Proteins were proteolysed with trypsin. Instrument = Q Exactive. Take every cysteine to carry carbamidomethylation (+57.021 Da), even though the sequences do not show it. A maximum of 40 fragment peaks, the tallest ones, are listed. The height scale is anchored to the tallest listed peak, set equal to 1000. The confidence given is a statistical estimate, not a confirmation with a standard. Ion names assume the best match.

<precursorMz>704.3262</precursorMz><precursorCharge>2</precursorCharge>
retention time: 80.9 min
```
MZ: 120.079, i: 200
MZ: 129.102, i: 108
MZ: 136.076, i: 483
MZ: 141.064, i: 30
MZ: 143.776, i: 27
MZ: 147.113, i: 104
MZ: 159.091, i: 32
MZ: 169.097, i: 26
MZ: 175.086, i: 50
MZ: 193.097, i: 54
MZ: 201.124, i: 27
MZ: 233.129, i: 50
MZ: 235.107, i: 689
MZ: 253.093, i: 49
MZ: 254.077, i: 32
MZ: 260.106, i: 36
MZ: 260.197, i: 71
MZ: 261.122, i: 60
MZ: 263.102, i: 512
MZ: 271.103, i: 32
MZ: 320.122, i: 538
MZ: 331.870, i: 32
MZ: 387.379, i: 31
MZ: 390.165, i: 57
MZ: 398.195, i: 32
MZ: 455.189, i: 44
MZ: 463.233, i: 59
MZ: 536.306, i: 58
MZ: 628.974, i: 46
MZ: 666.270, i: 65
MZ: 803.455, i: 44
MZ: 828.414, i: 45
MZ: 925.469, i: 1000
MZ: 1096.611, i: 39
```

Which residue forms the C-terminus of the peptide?
It is lysine (K).

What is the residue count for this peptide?
Length: 11 residues.

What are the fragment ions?
y1+ +K = 147.113; y2+ +L = 260.197; y4+ +FE = 536.306; y6+ +YE = 828.414; y7+ +P = 925.469; y7++ = 463.233; b2+ +DF = 263.102; b3+ +G = 320.122; y1-H2O+ = 129.102; a2+ = 235.107; internal-YP-CO = 233.129; internal-YP = 261.122; internal-PYE = 390.165; F immonium = 120.079; Y immonium = 136.076

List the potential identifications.
DFGYPYEFELK - 99%

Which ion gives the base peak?
The ion at m/z 925.469 is y7+, corresponding to the last 7 residues (PYEFELK), charge 1+.

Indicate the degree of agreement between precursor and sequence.
The m/z should be 704.3270 in theory, so the error is -1.1 ppm.